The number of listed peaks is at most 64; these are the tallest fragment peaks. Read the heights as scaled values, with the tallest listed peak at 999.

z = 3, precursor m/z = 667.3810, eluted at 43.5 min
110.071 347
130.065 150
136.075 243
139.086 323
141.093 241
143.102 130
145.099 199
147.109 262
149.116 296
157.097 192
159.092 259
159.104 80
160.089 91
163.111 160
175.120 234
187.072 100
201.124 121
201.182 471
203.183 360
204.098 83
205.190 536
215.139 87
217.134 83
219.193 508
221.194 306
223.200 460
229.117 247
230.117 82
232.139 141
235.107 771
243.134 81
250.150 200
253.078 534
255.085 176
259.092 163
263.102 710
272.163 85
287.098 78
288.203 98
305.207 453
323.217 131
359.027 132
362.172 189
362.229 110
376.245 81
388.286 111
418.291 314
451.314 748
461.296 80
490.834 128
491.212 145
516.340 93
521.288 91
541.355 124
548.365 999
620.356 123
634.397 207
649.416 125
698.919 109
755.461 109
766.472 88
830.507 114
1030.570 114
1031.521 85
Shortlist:
#1 DFVELEWTK(+304.21)PK(+304.21) | 0.99
Precursor mass error: -1.4 ppm; Share of listed intensity explained: 31%; Bond coverage: 9 of 10; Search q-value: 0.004; Organism: Penaeus vannamei; Precursor neutral mass: 1999.121 Da; Order not fixed by the main ion series: D1-F2
Fragment assignments: 451.314 y1, 548.365 y2, 490.834 y3^2, 541.355 y4^2, 634.397 y5^2, 698.919 y6^2, 755.461 y7^2, 263.102 b2, 362.172 b3, 491.212 b4, 235.107 a2, 159.092 imm(W)

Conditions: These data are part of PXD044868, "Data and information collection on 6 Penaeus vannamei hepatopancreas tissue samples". Sample organism: Penaeus vannamei. Sample conditions: material: hepatopancreas; treatment: white spot syndrome virus infection; time: 12 h post infection. The peptides result from digestion with trypsin. Spectra were acquired on Q Exactive HF.